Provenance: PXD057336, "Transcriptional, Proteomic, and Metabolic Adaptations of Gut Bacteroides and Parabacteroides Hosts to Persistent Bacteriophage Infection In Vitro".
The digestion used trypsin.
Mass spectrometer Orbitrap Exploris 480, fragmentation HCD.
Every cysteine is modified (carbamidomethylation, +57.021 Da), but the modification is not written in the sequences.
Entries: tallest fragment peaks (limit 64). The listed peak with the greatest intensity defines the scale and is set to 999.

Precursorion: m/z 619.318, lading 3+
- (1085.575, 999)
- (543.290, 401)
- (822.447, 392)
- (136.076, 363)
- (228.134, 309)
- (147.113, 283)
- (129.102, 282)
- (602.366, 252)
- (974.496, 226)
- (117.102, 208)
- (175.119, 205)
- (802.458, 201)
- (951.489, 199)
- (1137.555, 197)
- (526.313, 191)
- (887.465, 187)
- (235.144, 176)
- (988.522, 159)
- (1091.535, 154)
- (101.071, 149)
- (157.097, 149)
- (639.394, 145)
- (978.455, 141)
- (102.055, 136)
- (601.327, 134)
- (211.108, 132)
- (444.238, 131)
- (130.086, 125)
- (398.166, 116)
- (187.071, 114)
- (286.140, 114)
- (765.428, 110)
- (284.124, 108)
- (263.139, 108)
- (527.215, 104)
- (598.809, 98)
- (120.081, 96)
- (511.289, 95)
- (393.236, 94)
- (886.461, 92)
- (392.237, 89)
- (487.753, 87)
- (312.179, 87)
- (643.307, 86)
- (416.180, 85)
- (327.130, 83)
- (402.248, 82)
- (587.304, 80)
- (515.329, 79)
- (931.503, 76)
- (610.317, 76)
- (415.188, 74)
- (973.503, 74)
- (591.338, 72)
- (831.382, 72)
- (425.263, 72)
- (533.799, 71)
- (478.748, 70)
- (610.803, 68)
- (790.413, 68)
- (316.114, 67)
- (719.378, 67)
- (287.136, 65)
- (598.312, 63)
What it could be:
1. VQETNAQPGEYLTIHR (prob. 0.90)
PTMs: none; Chemical formula: C80H126N24O27; Theoretical neutral mass: 1854.9224 Da; Share of listed intensity explained: 43%; Bonds covered: 11 of 15; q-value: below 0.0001; Order not fixed by the main ion series: V1-Q2, E3-A6
Explained peaks:
immonium Q 101.071
immonium E 102.055
immonium Y 136.076
y1 175.119
b2-NH3 211.108
b2 228.134
internal PGE 284.124
internal TNA 287.136
y2 312.179
internal ETNA 416.180
y3 425.263
y4 526.313
y9(2+) 543.290
y10-H2O(2+) 598.312
y10-NH3(2+) 598.809
y5 639.394
b6 643.307
y6 802.458
y7 931.503
y8 988.522
y9 1085.575